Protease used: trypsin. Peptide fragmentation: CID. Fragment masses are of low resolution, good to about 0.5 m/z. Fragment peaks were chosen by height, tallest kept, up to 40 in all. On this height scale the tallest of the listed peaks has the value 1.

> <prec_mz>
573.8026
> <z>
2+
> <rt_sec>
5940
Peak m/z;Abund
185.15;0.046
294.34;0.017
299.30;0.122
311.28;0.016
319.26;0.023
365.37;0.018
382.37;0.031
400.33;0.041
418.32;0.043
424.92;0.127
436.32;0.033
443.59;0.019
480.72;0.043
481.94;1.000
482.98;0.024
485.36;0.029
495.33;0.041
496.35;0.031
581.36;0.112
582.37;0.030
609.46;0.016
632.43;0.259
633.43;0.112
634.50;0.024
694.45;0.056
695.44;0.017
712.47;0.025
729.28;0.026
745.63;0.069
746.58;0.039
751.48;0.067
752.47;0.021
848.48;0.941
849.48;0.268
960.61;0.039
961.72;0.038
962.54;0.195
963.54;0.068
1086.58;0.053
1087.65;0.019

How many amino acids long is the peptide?
Residues: 10.

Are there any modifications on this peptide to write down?
No, nothing to report.

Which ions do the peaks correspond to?
319.26 (y2), 418.32 (y3), 581.36 (y4), 694.45 (y5), 751.48 (y6), 848.48 (y7), 424.92 (y7 2+), 962.54 (y8), 481.94 (y8 2+), 185.15 (b2), 299.30 (b3), 400.33 (y3-H2O), 436.32 (b5-NH3), 712.47 (b7-NH3), 582.37 (y4 isotope), 695.44 (y5 isotope), 752.47 (y6 isotope), 849.48 (y7 isotope), 963.54 (y8 isotope)

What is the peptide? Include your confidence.
ALNPGLYVYH
Certainty: firm
Next best: none